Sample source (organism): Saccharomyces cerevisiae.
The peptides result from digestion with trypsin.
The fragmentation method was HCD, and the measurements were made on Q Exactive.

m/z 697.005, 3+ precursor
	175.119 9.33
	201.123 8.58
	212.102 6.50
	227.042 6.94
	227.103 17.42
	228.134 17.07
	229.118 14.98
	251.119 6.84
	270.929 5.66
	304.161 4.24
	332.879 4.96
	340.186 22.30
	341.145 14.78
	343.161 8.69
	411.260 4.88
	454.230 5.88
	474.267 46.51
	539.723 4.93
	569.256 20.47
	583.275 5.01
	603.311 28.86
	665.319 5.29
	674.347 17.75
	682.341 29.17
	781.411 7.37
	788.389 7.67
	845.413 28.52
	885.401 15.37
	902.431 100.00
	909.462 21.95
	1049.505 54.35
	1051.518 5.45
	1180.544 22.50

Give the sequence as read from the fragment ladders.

Neutral precursor mass: 2087.993 Da, from m/z 697.005 at charge 3+.

The y-ion series, read from the C-terminus, with a start of 19.018 (water plus a proton):
y1 175.119: +156.101 = R
y2 304.161: +129.042 = E
y4 474.267: +170.106 = a gap that may be A + V, or G + L/I (this step gives no order)
y5 603.311: +129.044 = E
y6 674.347: +71.036 = A
y7 788.389: +114.042 = N
y8 845.413: +57.024 = G
y9 902.431: +57.018 = G
y10 1049.505: +147.074 = F
y11 1180.544: +131.039 = M
Beyond the last y ion, up to the whole peptide (MH+): 908.46 = a stretch of undetermined residues

Reading from the N-terminal end, the b series starts at a proton (1.007):
b2 229.118: +228.111 = a gap that may be D + L/I, or E + V, or M + P (this step gives no order)
b3 343.161: +114.043 = N
b5 569.256: +226.095 = a gap that may be E + P (this step gives no order)
b6 682.341: +113.085 = L/I
b7 781.411: +99.070 = V
b8 909.462: +128.051 = Q

These singly charged ions give only part of the sequence: [228.111]N[226.095]LVQMFGGNAE[170.106]ER. Each L may be isoleucine.

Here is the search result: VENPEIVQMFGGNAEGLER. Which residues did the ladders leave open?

228.111: VE, 228.111 by calculation
226.095: PE, 226.095 by calculation
170.106: GL, 170.106 by calculation
Peptide mass: 2087.995 Da (calculated).

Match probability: 99%
Peaks accounted for:
- y9, 902.43
- y10, 1049.51
- y4, 474.27
- b6, 682.34
- y5, 603.31
- y8, 845.41
- y11, 1180.54
- internal-PEI, 340.19
- b8, 909.46
- b5, 569.26
- y6, 674.35
- internal-PE, 227.10
- internal-VQ, 228.13
- y9-NH3, 885.40
- b2, 229.12
- internal-ENP, 341.15
- y1, 175.12
- b3, 343.16
- a2, 201.12
- y7, 788.39
- b7, 781.41
- internal-NP, 212.10
- internal-NPEI, 454.23
- b6-NH3, 665.32
- y2, 304.16